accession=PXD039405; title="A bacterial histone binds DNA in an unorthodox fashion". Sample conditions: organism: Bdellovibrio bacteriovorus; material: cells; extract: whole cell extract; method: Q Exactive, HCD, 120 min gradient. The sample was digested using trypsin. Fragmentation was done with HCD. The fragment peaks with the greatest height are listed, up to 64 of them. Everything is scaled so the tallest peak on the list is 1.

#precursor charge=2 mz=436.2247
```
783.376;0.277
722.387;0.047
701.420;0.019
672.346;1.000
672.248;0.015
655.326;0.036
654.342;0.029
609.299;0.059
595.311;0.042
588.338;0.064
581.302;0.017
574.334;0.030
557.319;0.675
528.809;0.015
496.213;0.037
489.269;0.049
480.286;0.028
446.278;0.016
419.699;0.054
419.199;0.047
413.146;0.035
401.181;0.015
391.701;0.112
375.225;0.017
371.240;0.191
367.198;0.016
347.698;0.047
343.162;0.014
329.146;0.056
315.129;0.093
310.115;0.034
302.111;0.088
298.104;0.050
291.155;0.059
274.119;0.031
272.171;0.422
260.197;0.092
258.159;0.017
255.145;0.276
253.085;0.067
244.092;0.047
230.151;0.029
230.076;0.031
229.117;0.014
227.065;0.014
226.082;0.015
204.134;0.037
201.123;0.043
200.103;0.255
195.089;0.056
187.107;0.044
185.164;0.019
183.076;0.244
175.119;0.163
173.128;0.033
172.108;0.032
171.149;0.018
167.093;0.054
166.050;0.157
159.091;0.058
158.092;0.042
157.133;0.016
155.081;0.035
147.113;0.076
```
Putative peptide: AQDWVPR, probability 99%
Calculated mass: 870.4348 Da | Precursor error: +0.1 ppm | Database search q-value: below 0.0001 | Measured neutral mass: 870.435 Da | Order not shown by the fragments: A1-Q2
Labelled peaks:
```
783.376;0.277 [y6-NH3]
722.387;0.047 [unknown]
701.420;0.019 [unknown]
672.346;1.000 [y5]
672.248;0.015 [unknown]
655.326;0.036 [y5-NH3]
654.342;0.029 [unknown]
609.299;0.059 [unknown]
595.311;0.042 [unknown]
588.338;0.064 [unknown]
581.302;0.017 [unknown]
574.334;0.030 [unknown]
557.319;0.675 [y4]
528.809;0.015 [unknown]
496.213;0.037 [unknown]
489.269;0.049 [unknown]
480.286;0.028 [unknown]
446.278;0.016 [unknown]
419.699;0.054 [unknown]
419.199;0.047 [unknown]
413.146;0.035 [unknown]
401.181;0.015 [internal DWV]
391.701;0.112 [y6-H2O²⁺]
375.225;0.017 [unknown]
371.240;0.191 [y3]
367.198;0.016 [unknown]
347.698;0.047 [unknown]
343.162;0.014 [unknown]
329.146;0.056 [unknown]
315.129;0.093 [b3]
310.115;0.034 [unknown]
302.111;0.088 [internal DW]
298.104;0.050 [b3-NH3]
291.155;0.059 [unknown]
274.119;0.031 [internal DW-CO]
272.171;0.422 [y2]
260.197;0.092 [unknown]
258.159;0.017 [unknown]
255.145;0.276 [y2-NH3]
253.085;0.067 [unknown]
244.092;0.047 [internal QD]
230.151;0.029 [unknown]
230.076;0.031 [unknown]
229.117;0.014 [unknown]
227.065;0.014 [unknown]
226.082;0.015 [unknown]
204.134;0.037 [unknown]
201.123;0.043 [unknown]
200.103;0.255 [b2]
195.089;0.056 [unknown]
187.107;0.044 [unknown]
185.164;0.019 [unknown]
183.076;0.244 [b2-NH3]
175.119;0.163 [y1]
173.128;0.033 [unknown]
172.108;0.032 [a2]
171.149;0.018 [unknown]
167.093;0.054 [unknown]
166.050;0.157 [unknown]
159.091;0.058 [immonium W]
158.092;0.042 [y1-NH3]
157.133;0.016 [unknown]
155.081;0.035 [unknown]
147.113;0.076 [unknown]
```